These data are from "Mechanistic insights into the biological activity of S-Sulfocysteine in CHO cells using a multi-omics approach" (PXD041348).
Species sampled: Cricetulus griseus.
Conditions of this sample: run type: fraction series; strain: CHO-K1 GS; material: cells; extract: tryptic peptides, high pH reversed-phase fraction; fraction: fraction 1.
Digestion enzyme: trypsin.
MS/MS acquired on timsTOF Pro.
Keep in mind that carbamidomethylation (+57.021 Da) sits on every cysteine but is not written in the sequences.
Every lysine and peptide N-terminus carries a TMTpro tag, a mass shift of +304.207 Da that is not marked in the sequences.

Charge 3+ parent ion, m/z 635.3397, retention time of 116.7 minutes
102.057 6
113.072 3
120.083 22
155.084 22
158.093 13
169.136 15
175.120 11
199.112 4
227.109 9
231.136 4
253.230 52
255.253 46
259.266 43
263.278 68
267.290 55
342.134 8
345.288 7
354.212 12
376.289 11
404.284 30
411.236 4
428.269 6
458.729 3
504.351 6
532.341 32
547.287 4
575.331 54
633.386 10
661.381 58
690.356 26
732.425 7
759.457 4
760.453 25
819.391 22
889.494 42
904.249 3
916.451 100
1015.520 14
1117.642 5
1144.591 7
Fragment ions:
175.120  y1 +R
575.331  y5
690.356  y6 +D
819.391  y7 +E
916.451  y8 +P
458.729  y8++
1015.520  y9 +V
404.284  b1 +V
532.341  b2 +Q
661.381  b3 +E
760.453  b4 +V
889.494  b5 +E
158.093  y1-NH3
354.212  y3-NH3
411.236  y4-NH3
376.289  a1
504.351  a2
633.386  a3
120.083  imm(F)
Peptide candidates: {"VQEVEVPEDFGPVR": 0.99}
Modified residues: only the fixed ones; Theoretical neutral mass: 1903.0012 Da; Mass error: -2.1 ppm; Neutral mass: 1902.997 Da; Stretches of unproven order: F10-V13